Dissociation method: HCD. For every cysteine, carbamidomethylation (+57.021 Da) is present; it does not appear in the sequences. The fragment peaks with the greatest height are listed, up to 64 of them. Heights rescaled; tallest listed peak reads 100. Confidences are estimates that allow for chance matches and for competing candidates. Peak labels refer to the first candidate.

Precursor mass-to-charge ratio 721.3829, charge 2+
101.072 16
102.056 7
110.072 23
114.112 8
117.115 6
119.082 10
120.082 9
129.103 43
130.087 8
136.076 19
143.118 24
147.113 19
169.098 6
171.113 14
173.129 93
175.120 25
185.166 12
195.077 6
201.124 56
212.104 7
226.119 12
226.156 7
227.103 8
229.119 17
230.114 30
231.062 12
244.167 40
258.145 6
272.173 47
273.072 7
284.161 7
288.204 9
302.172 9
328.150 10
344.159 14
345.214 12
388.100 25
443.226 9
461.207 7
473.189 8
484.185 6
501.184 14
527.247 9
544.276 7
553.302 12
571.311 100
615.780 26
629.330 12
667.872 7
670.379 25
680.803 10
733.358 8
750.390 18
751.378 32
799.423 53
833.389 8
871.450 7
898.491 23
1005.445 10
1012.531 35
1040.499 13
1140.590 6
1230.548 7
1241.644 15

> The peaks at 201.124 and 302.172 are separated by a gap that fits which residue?
The residue matching the gap of 101.048 is threonine (T), residue mass 101.048.

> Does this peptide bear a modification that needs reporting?
No modifications to list.

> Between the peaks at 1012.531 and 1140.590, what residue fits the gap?
The residue mass of glutamine (Q) is 128.059, which matches the gap of 128.059.

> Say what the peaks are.
147.113 → y1
244.167 → y2
345.214 → y3
571.311 → y5
670.379 → y6
799.423 → y7
898.491 → y8
1012.531 → y9
1140.590 → y10
1241.644 → y11
201.124 → b2
302.172 → b3
544.276 → b5
871.450 → b8
129.103 → y1-H2O
130.087 → y1-NH3
226.156 → y2-H2O
553.302 → y5-H2O
284.161 → b3-H2O
527.247 → b5-NH3
173.129 → a2
212.104 → TQ-H2O internal
227.103 → PE internal
229.119 → VE internal
230.114 → TQ internal
328.150 → PET internal
344.159 → TQN internal
443.226 → VTQN internal
101.072 → immonium Q
102.056 → immonium E

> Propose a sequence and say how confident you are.
TVTQNVEVPETPK
Estimated confidence: high

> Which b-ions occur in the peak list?
b2, b3, b5 and b8.